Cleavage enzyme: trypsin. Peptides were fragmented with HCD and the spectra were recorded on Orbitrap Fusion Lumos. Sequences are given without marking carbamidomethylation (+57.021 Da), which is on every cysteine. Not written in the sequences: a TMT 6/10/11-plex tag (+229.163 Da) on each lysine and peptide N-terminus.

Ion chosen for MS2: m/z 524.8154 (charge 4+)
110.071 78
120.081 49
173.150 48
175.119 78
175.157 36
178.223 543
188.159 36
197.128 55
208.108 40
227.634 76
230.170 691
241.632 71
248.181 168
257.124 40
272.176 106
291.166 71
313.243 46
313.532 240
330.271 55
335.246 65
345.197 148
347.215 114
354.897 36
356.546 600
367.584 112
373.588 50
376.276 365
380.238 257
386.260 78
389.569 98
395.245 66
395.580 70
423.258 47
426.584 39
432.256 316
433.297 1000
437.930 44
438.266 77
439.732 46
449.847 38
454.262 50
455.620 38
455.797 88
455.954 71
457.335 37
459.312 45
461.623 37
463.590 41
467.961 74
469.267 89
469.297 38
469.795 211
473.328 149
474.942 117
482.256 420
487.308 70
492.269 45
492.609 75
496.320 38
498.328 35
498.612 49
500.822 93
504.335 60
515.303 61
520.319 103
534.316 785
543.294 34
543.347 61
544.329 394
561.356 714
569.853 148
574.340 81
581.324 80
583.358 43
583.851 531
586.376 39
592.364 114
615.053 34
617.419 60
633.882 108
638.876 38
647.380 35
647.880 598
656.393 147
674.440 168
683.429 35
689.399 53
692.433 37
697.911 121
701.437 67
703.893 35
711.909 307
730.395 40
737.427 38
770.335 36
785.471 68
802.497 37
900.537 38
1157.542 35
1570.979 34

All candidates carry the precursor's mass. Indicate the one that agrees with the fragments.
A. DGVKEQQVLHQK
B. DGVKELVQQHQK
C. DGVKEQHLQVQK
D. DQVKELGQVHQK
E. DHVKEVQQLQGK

Choice E, DHVKEVQQLQGK.

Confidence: firm, 99%
Labelled peaks: 433.297 is y2; 534.316 is b5^2+; 561.356 is y3; 230.170 is cleaved tag; 356.546 is b5^3+; 647.880 is b7^2+; 583.851 is b6^2+; 482.256 is b2; 544.329 is y3-17; 376.276 is y1; 432.256 is b7^3+; 711.909 is b8^2+; 313.532 is b4^3+; 469.795 is b4^2+; 674.440 is y4; 345.197 is b1; 474.942 is b8^3+; 520.319 is parent-18^4+; 389.569 is b6^3+; 581.324 is b3; 110.071 is imm H; 241.632 is b2^2+; 291.166 is b3^2+; 487.308 is internal KE; 785.471 is y5-17; 543.347 is y3-18; 454.262 is a2; 459.312 is internal KE-28; 257.124 is internal QQ; 586.376 is internal VKE; 469.297 is internal KE-18; 638.876 is b7-18^2+; 457.335 is internal VK; 802.497 is y5